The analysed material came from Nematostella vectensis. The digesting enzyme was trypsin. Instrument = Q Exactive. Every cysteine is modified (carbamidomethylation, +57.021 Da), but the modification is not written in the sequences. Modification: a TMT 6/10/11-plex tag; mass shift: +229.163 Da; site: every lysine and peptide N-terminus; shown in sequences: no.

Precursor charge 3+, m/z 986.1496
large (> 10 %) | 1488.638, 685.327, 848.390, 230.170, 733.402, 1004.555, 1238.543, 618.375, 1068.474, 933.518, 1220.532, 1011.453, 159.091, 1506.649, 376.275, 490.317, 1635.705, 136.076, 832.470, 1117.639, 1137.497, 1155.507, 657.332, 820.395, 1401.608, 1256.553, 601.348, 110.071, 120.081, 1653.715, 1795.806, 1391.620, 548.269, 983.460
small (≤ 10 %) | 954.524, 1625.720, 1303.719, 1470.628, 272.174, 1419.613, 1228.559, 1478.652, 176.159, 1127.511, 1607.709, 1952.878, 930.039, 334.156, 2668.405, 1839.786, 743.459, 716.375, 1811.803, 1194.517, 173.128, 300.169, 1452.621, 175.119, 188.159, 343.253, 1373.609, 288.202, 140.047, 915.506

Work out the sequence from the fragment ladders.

With m/z 986.1496 and charge 3+, the precursor has a neutral mass of 2955.427 Da.

y series, read from the C-terminus, starting from water plus a proton (19.018):
y1 376.275: +357.257 = K(+229.16)
y2 490.317: +114.042 = N
y3 618.375: +128.058 = Q
y4 733.402: +115.027 = D
y5 832.470: +99.068 = V
y6 933.518: +101.048 = T
y7 1004.555: +71.037 = A
y8 1117.639: +113.084 = L/I
y9 1303.719: +186.080 = W
Last y ion to whole peptide (MH+): 1652.72 = an unread stretch

b ions: N-terminus first, starting mass one proton (1.007):
b? 548.269: +547.262 = an unread stretch
b? 685.327: +137.058 = H
b? 848.390: +163.063 = Y
b? 1011.453: +163.063 = Y
b? 1068.474: +57.021 = G
b? 1155.507: +87.033 = S
b? 1256.553: +101.046 = T
b? 1419.613: +163.060 = Y
b? 1506.649: +87.036 = S
b? 1653.715: +147.066 = F
b? 1839.786: +186.071 = W
b? 1952.878: +113.092 = L/I

From these steps alone: <547.262>HYYGSTYSFWLATVDQNK. Leu and Ile weigh the same, so both are written L.

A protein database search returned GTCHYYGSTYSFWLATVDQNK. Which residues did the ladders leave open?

Gap 547.262 -> [TMT6plex]-GTC[Carbamidomethyl] (547.263)
The peptide's calculated mass is 2955.427 Da.

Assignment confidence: very strong, 99%
Peak annotations:
- 110.071: immonium H
- 120.081: immonium F
- 136.076: immonium Y
- 159.091: immonium W
- 230.170: cleaved tag
- 272.174: internal WL-CO
- 300.169: internal WL
- 334.156: internal FW
- 376.275: y1
- 490.317: y2
- 548.269: b3
- 601.348: y3-NH3
- 618.375: y3
- 657.332: a4
- 685.327: b4
- 716.375: y4-NH3
- 733.402: y4
- 820.395: a5
- 832.470: y5
- 848.390: b5
- 915.506: y6-H2O
- 933.518: y6
- 983.460: a6
- 1004.555: y7
- 1011.453: b6
- 1068.474: b7
- 1117.639: y8
- 1127.511: a8
- 1137.497: b8-H2O
- 1155.507: b8
- 1228.559: a9
- 1238.543: b9-H2O
- 1256.553: b9
- 1303.719: y9
- 1391.620: a10
- 1401.608: b10-H2O
- 1419.613: b10
- 1478.652: a11
- 1488.638: b11-H2O
- 1506.649: b11
- 1625.720: a12
- 1635.705: b12-H2O
- 1653.715: b12
- 1811.803: a13
- 1839.786: b13
- 1952.878: b14